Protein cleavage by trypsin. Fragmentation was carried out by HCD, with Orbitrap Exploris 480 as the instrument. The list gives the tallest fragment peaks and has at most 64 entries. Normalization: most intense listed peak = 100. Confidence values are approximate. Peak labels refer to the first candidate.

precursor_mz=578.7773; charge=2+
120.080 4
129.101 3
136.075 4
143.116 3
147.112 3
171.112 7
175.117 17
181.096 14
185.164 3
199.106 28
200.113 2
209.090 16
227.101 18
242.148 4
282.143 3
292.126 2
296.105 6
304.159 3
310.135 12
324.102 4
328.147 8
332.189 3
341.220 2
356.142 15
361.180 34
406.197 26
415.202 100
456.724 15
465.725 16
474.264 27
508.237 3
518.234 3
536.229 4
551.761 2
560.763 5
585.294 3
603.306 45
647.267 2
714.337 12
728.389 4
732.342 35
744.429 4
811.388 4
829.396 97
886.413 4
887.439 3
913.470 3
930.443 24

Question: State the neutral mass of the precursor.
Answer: Applying (m/z − 1.00728) × 2 yields 1155.540 Da.

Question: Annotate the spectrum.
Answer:
  175.117 y1
  304.159 y2
  361.180 y3
  474.264 y4
  603.306 y5
  732.342 y6
  829.396 y7
  415.202 y7^2+
  930.443 y8
  465.725 y8^2+
  227.101 b2
  328.147 b3
  585.294 y5-H2O
  714.337 y6-H2O
  811.388 y7-H2O
  406.197 y7-H2O^2+
  456.724 y8-H2O^2+
  209.090 b2-H2O
  310.135 b3-H2O
  536.229 b5-H2O
  199.106 a2
  143.116 int. LG-CO
  171.112 int. LG
  356.142 int. PEE

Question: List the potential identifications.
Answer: EPTPEELGER
Assignment confidence: 99%
Lower-ranked matches: nothing close

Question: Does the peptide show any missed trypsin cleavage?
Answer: None.

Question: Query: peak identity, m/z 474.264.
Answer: m/z 474.264: y4, the last 4 residues (LGER), charge 1+.

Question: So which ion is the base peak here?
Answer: What appears at m/z 415.202 is y7^2+, namely the last 7 residues (PEELGER), charge 2+.

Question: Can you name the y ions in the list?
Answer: y1, y2, y3, y4, y5, y6, y7 and y8.